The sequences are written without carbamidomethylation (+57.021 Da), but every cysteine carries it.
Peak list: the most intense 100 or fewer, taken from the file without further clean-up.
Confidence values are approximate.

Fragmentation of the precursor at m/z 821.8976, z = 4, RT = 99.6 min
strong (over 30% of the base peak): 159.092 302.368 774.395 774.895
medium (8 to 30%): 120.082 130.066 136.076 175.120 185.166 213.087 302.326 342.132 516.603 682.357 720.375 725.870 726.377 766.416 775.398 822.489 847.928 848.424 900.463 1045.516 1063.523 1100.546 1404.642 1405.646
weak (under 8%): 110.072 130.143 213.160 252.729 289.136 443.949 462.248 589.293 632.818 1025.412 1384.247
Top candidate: IVTNAHYTYPDEWFPSVSATIGDRYPER
Est. probability: 90%
Elemental formula: C150H214N38O46
Calculated mass: 3283.5574 Da
Matched intensity: 78%
Bonds covered: 12 of 27
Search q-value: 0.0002
Residues the ladder does not order: I1-V2, T3-T8, P10-E12, A19-D23, R24-E27
Matched peaks: y1 at 175.120, y5 at 720.375, y10++ at 589.293, y11++ at 632.818, y12++ at 682.357, y13++ at 725.870, y14++ at 774.395, y14+++ at 516.603, y15++ at 847.928, b2 at 213.160, b8 at 900.463, b9 at 1063.523, b12 at 1404.642, b9-H2O at 1045.516, a2 at 185.166, internal PD at 213.087, internal PDE at 342.132, immonium H at 110.072, immonium F at 120.082, immonium Y at 136.076, immonium W at 159.092, y13++ iso1 at 726.377, y14++ iso1 at 774.895, y14++ iso2 at 775.398, y15++ iso1 at 848.424, b12 iso1 at 1405.646

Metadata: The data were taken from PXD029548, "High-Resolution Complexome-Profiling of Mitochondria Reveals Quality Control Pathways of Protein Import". The biological material was derived from Saccharomyces cerevisiae. Conditions of this sample: material: isolated mitochondria; extract: digitonin-solubilised protein complexes, blue native gel slice; fraction: gel slice 113. The sample was digested using trypsin. Data acquired on Orbitrap Exploris 480.